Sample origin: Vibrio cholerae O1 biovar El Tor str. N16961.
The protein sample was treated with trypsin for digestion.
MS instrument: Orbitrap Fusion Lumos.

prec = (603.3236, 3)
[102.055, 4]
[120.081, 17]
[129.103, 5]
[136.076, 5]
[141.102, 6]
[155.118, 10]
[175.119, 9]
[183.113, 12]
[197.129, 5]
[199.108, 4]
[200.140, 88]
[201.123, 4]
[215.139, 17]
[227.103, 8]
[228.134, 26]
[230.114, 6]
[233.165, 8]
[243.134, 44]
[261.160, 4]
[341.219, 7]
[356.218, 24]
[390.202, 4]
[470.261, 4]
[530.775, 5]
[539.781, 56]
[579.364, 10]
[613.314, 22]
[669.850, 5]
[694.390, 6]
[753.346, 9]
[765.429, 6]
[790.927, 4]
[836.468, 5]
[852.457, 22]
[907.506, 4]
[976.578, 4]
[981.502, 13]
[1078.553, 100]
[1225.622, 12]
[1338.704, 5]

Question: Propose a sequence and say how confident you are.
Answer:
- NILELFPESADYLKR 99%

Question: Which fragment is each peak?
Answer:
y9	1078.553
a2	200.140
y9 2+	539.781
internal LE	243.134
b2	228.134
internal ILE	356.218
y7	852.457
y10 2+	613.314
Imm-F	120.081
internal LE-CO	215.139
y8	981.502
y10	1225.622
y4	579.364
y1	175.119
internal LF-CO	233.165
internal PE	227.103
b3	341.219
y6	765.429
y5	694.390
y11	1338.704
Imm-Y	136.076
y9-H2O 2+	530.775
y11 2+	669.850
b4	470.261
internal ELF	390.202
y13 2+	790.927
Imm-E	102.055
internal LF	261.160
internal PE-CO	199.108